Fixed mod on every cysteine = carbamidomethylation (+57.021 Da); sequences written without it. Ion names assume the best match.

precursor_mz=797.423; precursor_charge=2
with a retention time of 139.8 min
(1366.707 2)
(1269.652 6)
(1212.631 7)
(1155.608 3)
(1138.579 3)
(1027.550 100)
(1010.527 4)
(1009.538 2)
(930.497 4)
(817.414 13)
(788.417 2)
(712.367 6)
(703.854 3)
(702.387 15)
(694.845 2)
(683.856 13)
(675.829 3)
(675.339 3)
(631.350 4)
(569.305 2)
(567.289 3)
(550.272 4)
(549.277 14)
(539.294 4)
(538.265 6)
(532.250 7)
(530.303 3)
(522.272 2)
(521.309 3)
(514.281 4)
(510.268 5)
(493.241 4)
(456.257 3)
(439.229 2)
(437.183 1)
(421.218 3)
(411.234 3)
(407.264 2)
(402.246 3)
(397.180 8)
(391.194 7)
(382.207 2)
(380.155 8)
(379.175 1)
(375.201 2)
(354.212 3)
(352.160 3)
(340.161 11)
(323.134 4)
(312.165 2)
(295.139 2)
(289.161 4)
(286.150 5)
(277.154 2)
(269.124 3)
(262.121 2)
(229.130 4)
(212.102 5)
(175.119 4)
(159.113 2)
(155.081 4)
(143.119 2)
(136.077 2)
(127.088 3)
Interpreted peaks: 175.119 [y1]; 289.161 [y2]; 402.246 [y3]; 530.303 [y4]; 631.350 [y5]; 702.387 [y6]; 817.414 [y7]; 930.497 [y8]; 1027.550 [y9]; 514.281 [y9++]; 1155.608 [y10]; 1212.631 [y11]; 1269.652 [y12]; 1366.707 [y13]; 683.856 [y13++]; 712.367 [y14++]; 382.207 [b5]; 439.229 [b6]; 567.289 [b7]; 1009.538 [y9-H2O]; 1010.527 [y9-NH3]; 1138.579 [y10-NH3]; 569.305 [y10-H2O++]; 675.339 [y13-NH3++]; 703.854 [y14-NH3++]; 421.218 [b6-H2O]; 549.277 [b7-H2O]; 143.119 [a2]; 354.212 [a5]; 411.234 [a6]; 539.294 [a7]; 788.417 [precursor-H2O++]; 155.081 [int. GP]; 212.102 [int. GPG]; 269.124 [int. GPGG]; 340.161 [int. PGGQ]
Candidates:
1) GLGPGGQPIDATQLNR - 99%
Modified residues: none
Elemental formula: C67H112N22O23
Bond coverage: 14 of 15
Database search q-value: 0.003
Protein match: Heterogeneous nuclear ribonucleoprotein M (hnrnpm, F1R2E0)
Position in protein: 336-351
Species: Danio rerio
Order taken from the database: G1-L2

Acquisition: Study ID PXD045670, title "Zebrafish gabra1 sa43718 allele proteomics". The sample was sourced from Danio rerio. Recorded for this sample: material: whole brain homogenate. Enzyme used for proteolysis: trypsin. Mass spectrometer: Q Exactive.